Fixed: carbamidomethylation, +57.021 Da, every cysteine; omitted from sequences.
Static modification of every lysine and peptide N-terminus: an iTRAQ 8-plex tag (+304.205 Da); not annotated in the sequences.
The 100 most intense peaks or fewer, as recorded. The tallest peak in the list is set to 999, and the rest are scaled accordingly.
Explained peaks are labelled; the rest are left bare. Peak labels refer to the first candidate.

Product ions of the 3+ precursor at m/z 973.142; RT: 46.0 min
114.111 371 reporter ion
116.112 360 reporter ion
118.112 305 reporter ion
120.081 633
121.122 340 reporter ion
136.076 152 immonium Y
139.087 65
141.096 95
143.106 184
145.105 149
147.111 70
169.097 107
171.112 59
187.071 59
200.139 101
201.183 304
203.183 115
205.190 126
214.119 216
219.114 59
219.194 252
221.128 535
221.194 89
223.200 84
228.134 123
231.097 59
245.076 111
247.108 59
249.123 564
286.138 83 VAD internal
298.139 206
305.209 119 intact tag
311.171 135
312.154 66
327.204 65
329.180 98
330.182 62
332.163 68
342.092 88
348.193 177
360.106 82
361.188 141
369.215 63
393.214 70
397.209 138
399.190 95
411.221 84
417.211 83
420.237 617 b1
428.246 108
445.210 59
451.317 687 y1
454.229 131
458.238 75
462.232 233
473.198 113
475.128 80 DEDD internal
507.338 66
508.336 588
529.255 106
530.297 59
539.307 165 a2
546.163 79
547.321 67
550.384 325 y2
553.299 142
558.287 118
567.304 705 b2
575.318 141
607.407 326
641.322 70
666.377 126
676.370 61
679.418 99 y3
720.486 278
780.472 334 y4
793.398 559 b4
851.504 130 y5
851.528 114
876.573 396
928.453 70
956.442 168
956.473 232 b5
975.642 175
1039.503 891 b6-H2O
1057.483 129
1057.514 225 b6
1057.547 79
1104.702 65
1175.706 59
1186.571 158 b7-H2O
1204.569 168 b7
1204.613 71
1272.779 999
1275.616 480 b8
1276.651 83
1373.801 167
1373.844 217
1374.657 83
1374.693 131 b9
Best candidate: DFPEYTFAVADEDDFATEVK 99%
Modified residues: only the fixed ones
Elemental formula: C119[13C]14H193N27[15N]2O44
Theoretical neutral mass: 2916.4167 Da
Source protein: Protein disulfide-isomerase (PDIA4, A0ABI8A4T8)
Organism: Felis catus
Stretches of unproven order: P3-E4, A10-F15

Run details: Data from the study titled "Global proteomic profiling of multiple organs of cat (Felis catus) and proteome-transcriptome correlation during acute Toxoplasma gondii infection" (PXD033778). Sample source (organism): Felis catus. The sample: time: 7 days post-infection. Proteins were proteolysed with trypsin. MS used: TripleTOF 5600.